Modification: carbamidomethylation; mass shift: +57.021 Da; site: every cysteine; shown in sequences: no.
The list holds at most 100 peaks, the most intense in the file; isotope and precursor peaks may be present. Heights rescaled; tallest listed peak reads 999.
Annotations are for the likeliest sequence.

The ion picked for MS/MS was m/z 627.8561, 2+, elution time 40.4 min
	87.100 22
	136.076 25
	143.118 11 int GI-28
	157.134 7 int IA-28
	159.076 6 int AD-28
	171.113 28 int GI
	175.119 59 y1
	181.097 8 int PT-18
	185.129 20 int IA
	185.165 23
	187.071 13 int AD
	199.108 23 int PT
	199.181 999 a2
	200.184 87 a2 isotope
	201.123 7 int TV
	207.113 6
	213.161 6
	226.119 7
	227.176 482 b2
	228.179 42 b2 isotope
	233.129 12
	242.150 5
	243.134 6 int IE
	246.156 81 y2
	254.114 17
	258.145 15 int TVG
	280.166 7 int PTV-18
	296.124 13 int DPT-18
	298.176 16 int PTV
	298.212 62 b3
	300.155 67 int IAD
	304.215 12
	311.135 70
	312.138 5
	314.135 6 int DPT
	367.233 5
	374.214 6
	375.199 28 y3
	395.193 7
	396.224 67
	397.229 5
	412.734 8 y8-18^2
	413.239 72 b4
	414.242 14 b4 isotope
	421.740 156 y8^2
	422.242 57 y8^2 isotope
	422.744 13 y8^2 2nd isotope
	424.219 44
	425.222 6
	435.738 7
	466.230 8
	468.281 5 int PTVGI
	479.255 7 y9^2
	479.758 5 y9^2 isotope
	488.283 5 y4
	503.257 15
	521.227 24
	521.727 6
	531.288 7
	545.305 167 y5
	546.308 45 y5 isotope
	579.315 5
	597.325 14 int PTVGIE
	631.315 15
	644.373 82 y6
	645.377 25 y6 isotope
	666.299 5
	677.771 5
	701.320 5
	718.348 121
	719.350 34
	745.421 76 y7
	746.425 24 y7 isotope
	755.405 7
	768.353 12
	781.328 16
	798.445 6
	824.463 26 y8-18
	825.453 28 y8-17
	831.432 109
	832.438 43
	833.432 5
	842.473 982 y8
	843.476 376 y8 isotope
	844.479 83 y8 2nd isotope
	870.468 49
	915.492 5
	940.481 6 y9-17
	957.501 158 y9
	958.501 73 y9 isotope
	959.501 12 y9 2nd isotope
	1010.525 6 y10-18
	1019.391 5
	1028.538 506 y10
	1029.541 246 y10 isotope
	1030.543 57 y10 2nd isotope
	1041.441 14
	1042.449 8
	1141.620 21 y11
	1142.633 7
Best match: LIADPTVGIEAR
How sure: secure, 99%
Formula: C55H95N15O18
Monoisotopic mass: 1253.6980 Da
Error: -0.2 ppm
Explained intensity: 86%
Bond coverage: 11 of 11
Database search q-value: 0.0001
Organism: Synechocystis sp.
Observed mass: 1253.698 Da

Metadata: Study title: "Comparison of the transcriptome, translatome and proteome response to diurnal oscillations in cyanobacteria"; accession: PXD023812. The sample is from Synechocystis sp. PCC 6803 substr. GT-I. Recorded for this sample: strain: PCC 6803 substrain GT-I; material: cells; medium: BG-11; setting: turbidostat photobioreactor, artificial day-night light regime, 7% CO2. The protein sample was treated with trypsin for digestion. Note that the data were acquired on Q Exactive HF with HCD fragmentation.